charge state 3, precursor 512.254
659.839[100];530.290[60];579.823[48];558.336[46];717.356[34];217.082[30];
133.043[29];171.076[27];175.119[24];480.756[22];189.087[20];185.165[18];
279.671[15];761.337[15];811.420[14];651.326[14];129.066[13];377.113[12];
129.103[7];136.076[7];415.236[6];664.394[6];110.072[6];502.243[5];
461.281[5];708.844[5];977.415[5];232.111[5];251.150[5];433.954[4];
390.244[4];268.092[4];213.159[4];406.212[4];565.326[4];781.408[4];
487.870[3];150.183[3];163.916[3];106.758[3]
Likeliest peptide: TDC(+57.02)VVMRDPASKR
Estimated confidence: 99%
From protein: Heterogeneous nuclear ribonucleoproteins A2/B1 (HNRNPA2B1, P22626)
Protein positions: 48-60
Taxon: Homo sapiens
Neutral mass: 1533.740 Da
Stretches of unproven order: R7-D8, S11-K12
Peak annotations:
mz,ion
175.119,y1
390.244,y3
461.281,y4
558.336,y5
279.671,y5 2+
415.236,y7 2+
480.756,y8 2+
530.290,y9 2+
579.823,y10 2+
659.839,y11 2+
717.356,y12 2+
217.082,b2
377.113,b3
977.415,b8
651.326,y11-NH3 2+
708.844,y12-NH3 2+
189.087,a2
502.243,int. VMRD
133.043,immonium C(cam)

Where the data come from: The sample was prepared from Homo sapiens. Recorded for this sample: extract: whole proteome; method: triplex SILAC (light/medium/heavy), basic reversed-phase fractionation, Q Exactive; silac mix: light DMSO, medium lenalidomide 1 uM, heavy lenalidomide 10 uM; fraction: 03. Fragmentation was carried out by HCD.